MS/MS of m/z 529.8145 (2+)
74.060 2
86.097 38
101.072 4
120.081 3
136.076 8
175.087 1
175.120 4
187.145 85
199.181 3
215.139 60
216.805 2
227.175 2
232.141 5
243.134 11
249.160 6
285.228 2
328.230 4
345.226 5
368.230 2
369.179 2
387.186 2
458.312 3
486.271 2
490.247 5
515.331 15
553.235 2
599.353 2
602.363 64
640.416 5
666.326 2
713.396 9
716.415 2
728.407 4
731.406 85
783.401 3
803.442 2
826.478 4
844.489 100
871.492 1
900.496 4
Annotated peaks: y_1 = 175.120, y_2 = 232.141, y_3 = 345.226, y_4 = 458.312, y_5 = 515.331, y_6 = 602.363, y_7 = 731.406, y_8 = 844.489, b_2 = 215.139, y_7-H2O = 713.396, y_8-H2O = 826.478, a_1 = 74.060, a_2 = 187.145, int. LI-CO = 199.181, int. LI = 227.175, int. IE = 243.134, int. IESG = 387.186, immonium L/I = 86.097
Suggested sequence: TLIESGIIGR, probability 99%
Molecular formula: C46H83N13O15
Calculated mass: 1057.6132 Da
Precursor mass error: +1.2 ppm
Share of listed intensity explained: 88%
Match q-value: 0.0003
Source protein: ATP-binding cassette sub-family D member 3 (ABCD3, P28288)
Location: 108-117
Neutral mass: 1057.614 Da
Order not fixed by the main ion series: T1-L2

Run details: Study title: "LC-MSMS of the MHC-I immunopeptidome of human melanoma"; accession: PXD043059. In terms of species, the sample is from Homo sapiens. Sample conditions: extract: MHC class I immunoprecipitated peptides. Enzyme field: none; sample not digested. Spectra from orbitrap.